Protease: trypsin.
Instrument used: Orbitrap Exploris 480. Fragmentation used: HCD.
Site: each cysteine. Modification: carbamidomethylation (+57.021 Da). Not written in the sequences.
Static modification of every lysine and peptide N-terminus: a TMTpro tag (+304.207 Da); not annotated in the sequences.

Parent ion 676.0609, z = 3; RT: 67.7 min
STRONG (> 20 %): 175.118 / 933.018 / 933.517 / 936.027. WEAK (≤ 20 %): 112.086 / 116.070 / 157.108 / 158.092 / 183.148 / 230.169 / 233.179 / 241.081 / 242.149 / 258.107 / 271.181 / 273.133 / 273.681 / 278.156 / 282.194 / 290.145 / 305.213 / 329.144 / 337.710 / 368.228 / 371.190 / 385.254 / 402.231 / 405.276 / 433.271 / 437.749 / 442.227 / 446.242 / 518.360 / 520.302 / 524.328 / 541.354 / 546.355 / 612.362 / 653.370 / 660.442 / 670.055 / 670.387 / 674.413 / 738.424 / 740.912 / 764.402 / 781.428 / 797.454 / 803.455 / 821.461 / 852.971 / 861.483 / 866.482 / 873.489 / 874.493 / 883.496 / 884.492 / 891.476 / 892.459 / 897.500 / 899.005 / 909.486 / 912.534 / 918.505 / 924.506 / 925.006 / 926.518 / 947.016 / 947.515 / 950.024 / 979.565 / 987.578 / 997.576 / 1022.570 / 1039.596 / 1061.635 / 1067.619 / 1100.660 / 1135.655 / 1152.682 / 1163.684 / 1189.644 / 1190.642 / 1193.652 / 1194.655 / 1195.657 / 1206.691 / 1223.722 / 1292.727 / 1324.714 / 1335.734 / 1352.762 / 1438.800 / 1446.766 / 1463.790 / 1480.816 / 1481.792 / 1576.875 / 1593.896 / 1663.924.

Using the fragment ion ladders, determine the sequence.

With a charge of 3+, the precursor at m/z 676.0609 amounts to 2025.161 Da as a neutral molecule.

Series: y; read from: C-terminus; start: water plus a proton (19.018):
y1 175.118: +156.100 = R
y3 385.254: +210.136 = maybe L/I + P; order not shown
y4 541.354: +156.100 = R
y 926.518: +385.164 = residues not identified by this step
y 1039.596: +113.078 = L/I
y 1152.682: +113.086 = L/I
y 1223.722: +71.040 = A
y 1352.762: +129.040 = E
y 1480.816: +128.054 = Q
y 1593.896: +113.080 = L/I
From the last y ion up to MH+: 432.27 = Q with the terminal +304.21

b series, N-terminal residue first, counted from a proton (1.007):
b1 433.271: +432.264 = Q with the terminal +304.21
b2 546.355: +113.084 = L/I
b3 674.413: +128.058 = Q
b4 803.455: +129.042 = E
b5 874.493: +71.038 = A
b6 987.578: +113.085 = L/I
b7 1100.660: +113.082 = L/I

Sequence with mass gaps: QLQEALL{385.164}R{210.136}R. L is written for L/I.

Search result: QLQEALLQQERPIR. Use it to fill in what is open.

385.164 Da is QQE, whose residues add up to 385.160.
210.136 Da is PI, whose residues add up to 210.137.
Calculated mass 2025.166 Da; observed 2025.161 Da.

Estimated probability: 99%
Peaks accounted for: 112.086 -> immonium R-NH3 | 157.108 -> y1-H2O | 158.092 -> y1-NH3 | 175.118 -> y1 | 242.149 -> internal LQ | 258.107 -> internal QE | 271.181 -> y4++ | 305.213 -> intact tag | 329.144 -> internal QEA | 368.228 -> y3-NH3 | 371.190 -> internal LQE | 385.254 -> y3 | 405.276 -> a1 | 433.271 -> b1 | 442.227 -> internal LQEA | 518.360 -> a2 | 520.302 -> y8++ | 524.328 -> y4-NH3 | 541.354 -> y4 | 546.355 -> b2 | 612.362 -> y10++ | 653.370 -> y5-NH3 | 670.055 -> parent-H2O+++ | 674.413 -> b3 | 740.912 -> y12++ | 781.428 -> y6-NH3 | 797.454 -> y13++ | 803.455 -> b4 | 821.461 -> b11++ | 861.483 -> b12-NH3++ | 874.493 -> b5 | 909.486 -> y7-NH3 | 926.518 -> y7 | 987.578 -> b6 | 1022.570 -> y8-NH3 | 1039.596 -> y8 | 1100.660 -> b7 | 1135.655 -> y9-NH3 | 1152.682 -> y9 | 1206.691 -> y10-NH3 | 1223.722 -> y10 | 1335.734 -> y11-NH3 | 1352.762 -> y11 | 1463.790 -> y12-NH3 | 1480.816 -> y12 | 1576.875 -> y13-NH3 | 1593.896 -> y13